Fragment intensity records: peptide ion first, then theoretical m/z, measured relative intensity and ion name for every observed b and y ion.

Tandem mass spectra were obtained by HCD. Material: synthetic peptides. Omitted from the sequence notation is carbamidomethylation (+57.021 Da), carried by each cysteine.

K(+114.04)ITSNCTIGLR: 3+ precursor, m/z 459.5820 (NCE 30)
> 175.119 [250] "y1+"
> 229.658 [20] "y4++"
> 288.203 [60] "y2+"
> 329.680 [90] "b5++"
> 345.224 [999] "y3+"
> 356.229 [170] "b2+"
> 360.197 [40] "y6++"
> 409.695 [30] "b6++"
> 457.277 [120] "b3+"
> 458.309 [909] "y4+"
> 544.309 [100] "b4+"
> 559.356 [500] "y5+"
> 658.352 [150] "b5+"
> 719.387 [120] "y6+"
> 833.430 [20] "y7+"
> 919.430 [40] "b7+"

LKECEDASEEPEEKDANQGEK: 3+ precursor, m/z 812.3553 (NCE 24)
> 242.186 [500] "b2+"
> 622.791 [999] "y11++"
> 775.329 [500] "b6+"
> 830.868 [250] "y15++"
> 1032.919 [250] "y18++"
> 1097.440 [999] "y19++"
> 1191.483 [250] "b10+"

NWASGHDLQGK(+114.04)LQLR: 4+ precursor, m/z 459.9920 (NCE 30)
> 175.119 [200] "y1+"
> 265.176 [40] "y4++"
> 288.203 [300] "y2+"
> 301.130 [130] "b2+"
> 327.143 [10] "b6++"
> 372.167 [40] "b3+"
> 386.245 [100] "y5++"
> 414.756 [80] "y6++"
> 416.262 [669] "y3+"
> 441.249 [40] "y10+++"
> 478.785 [20] "y7++"
> 489.267 [100] "y12+++"
> 512.946 [150] "y13+++"
> 529.346 [999] "y4+"
> 533.739 [30] "b10++"
> 592.841 [40] "y9++"
> 661.370 [70] "y10++"
> 689.881 [50] "y11++"
> 733.397 [140] "y12++"
> 768.916 [60] "y13++"
> 771.484 [120] "y5+"
> 828.505 [250] "y6+"
> 956.564 [40] "y7+"
> 1184.675 [20] "y9+"